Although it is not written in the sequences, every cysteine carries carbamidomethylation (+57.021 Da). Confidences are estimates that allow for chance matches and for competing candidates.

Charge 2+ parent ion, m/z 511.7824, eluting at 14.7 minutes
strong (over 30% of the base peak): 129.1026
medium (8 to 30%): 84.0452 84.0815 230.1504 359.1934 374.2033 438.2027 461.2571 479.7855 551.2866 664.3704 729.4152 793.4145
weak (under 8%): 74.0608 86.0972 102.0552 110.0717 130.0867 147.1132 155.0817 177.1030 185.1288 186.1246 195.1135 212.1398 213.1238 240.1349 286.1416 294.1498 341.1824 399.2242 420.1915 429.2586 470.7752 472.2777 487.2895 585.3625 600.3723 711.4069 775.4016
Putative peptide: TKELIGSM(+15.99)K
How sure: 99%
PTMs: oxidation on M8
Backbone bonds with an ion: 7 of 8
From protein: U3 small nucleolar RNA-associated protein 18 homolog (UTP18, Q9Y5J1)
Taxon: Homo sapiens
Observed mass: 1021.550 Da
Fragment assignments: 74.0608 is a1, 84.0452 is E-H2O immonium, 84.0815 is K-NH3 immonium, 86.0972 is L/I immonium, 102.0552 is E immonium, 129.1026 is y1-H2O, 130.0867 is y1-NH3, 147.1132 is y1, 212.1398 is b2-H2O, 213.1238 is b2-NH3, 230.1504 is b2, 294.1498 is y2, 341.1824 is b3-H2O, 359.1934 is b3, 374.2033 is y4-CH4SO, 420.1915 is y4-H2O, 429.2586 is y8-CH4SO(2+), 438.2027 is y4, 461.2571 is y8(2+), 472.2777 is b4, 479.7855 is prec-CH4SO(2+), 487.2895 is y5-CH4SO, 551.2866 is y5, 585.3625 is b5, 600.3723 is y6-CH4SO, 664.3704 is y6, 711.4069 is b7-H2O, 729.4152 is b7, 775.4016 is y7-H2O, 793.4145 is y7

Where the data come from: Origin (species): Homo sapiens. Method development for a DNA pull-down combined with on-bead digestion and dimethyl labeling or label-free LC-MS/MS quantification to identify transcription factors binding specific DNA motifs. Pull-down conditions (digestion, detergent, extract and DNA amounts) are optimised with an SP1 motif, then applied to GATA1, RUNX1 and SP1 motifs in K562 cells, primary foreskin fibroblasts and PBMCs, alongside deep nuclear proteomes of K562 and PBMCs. Sample conditions: treatment: SP1 motif DNA; method: label-free; digestion: trypsin and LysC. Proteolytic enzyme: trypsin. Peptide fragmentation: HCD.